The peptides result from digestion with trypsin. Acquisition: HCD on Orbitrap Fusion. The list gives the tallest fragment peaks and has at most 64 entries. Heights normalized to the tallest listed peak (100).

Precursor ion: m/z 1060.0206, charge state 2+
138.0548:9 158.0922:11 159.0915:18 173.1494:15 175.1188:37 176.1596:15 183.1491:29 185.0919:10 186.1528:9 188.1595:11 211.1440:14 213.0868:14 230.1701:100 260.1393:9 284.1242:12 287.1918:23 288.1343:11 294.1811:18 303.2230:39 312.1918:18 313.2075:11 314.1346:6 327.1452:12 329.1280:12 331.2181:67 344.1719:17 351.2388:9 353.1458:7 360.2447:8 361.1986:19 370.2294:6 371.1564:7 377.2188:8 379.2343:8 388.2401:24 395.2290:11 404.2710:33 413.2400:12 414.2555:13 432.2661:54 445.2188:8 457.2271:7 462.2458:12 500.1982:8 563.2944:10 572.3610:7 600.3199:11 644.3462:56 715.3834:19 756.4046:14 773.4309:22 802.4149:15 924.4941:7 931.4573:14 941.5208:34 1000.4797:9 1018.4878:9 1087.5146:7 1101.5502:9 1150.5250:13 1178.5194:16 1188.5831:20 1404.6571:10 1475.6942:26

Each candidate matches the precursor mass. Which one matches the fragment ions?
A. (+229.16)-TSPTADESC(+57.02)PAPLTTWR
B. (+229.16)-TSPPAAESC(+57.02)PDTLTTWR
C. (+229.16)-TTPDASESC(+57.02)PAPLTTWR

It is C, (+229.16)-TTPDASESC(+57.02)PAPLTTWR.

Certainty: 99%
Assignments:
- y1-NH3, 158.0922
- imm W, 159.0915
- y1, 175.1188
- internal PL-CO, 183.1491
- internal PD-CO, 185.0919
- internal PL, 211.1440
- internal PD, 213.0868
- intact tag, 230.1701
- internal TW-CO, 260.1393
- internal PDA, 284.1242
- internal TW, 288.1343
- internal PLT-H2O, 294.1811
- a1, 303.2230
- internal PLT, 312.1918
- internal TPD, 314.1346
- internal C(+57.02)PA, 329.1280
- b1, 331.2181
- y2-NH3, 344.1719
- y2, 361.1986
- internal PDAS, 371.1564
- internal PAPL, 379.2343
- a2, 404.2710
- internal PLTT, 413.2400
- b2-H2O, 414.2555
- b2, 432.2661
- y3-NH3, 445.2188
- y3, 462.2458
- internal PDASE, 500.1982
- y4, 563.2944
- b4, 644.3462
- b5, 715.3834
- y6-NH3, 756.4046
- y6, 773.4309
- b6, 802.4149
- y8-NH3, 924.4941
- b7, 931.4573
- y8, 941.5208
- b8-H2O, 1000.4797
- b8, 1018.4878
- y9, 1101.5502
- a9, 1150.5250
- b9, 1178.5194
- y10, 1188.5831
- y12, 1404.6571
- y13, 1475.6942